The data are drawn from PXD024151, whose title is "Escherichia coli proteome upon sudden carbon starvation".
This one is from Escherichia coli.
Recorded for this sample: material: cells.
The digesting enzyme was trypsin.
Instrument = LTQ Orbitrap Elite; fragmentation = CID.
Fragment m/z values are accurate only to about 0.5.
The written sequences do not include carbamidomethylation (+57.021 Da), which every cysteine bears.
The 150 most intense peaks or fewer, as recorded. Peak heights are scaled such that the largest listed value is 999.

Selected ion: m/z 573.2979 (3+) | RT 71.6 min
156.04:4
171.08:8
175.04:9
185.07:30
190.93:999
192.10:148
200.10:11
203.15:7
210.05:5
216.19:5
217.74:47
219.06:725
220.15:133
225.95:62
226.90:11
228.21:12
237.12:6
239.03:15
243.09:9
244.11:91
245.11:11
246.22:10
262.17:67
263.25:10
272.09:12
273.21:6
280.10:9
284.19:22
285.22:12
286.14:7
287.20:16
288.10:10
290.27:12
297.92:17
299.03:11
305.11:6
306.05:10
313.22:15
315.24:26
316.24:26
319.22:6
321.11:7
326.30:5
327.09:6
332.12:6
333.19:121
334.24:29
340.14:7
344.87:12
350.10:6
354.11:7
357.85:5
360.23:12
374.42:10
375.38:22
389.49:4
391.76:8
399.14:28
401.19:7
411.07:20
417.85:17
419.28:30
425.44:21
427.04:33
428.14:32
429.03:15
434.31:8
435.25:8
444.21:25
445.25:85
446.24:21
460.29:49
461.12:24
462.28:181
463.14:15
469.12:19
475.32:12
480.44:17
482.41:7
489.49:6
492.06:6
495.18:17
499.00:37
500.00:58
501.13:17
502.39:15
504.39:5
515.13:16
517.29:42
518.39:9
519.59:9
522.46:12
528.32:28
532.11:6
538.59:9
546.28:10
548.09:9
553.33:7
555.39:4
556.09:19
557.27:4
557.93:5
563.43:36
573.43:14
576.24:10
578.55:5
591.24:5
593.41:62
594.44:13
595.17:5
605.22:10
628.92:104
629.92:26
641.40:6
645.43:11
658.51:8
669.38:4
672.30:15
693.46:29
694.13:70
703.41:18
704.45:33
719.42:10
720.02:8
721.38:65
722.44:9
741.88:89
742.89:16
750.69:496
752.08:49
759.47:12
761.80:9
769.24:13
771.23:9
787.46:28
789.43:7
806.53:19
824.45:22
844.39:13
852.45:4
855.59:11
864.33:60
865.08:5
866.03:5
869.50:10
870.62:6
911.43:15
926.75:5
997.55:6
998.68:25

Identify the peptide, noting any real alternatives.
AFNEMQPIVDRQAAK [99%]

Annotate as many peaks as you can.
190.93 → a2
219.06 → b2
315.24 → b3-18
333.19 → b3
444.21 → b4-18
445.25 → b4-17
446.24 → b4-17 M+1
462.28 → b4
463.14 → b4 M+1
563.43 → y10(2+)
593.41 → b5
594.44 → b5 M+1
628.92 → y11(2+)
721.38 → b6
722.44 → b6 M+1
750.69 → y13(2+)
787.46 → y7

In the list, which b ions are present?
b2, b3, b4, b5 and b6.

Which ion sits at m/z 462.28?
At m/z 462.28: b4, corresponding to the first 4 residues (AFNE), charge 1+.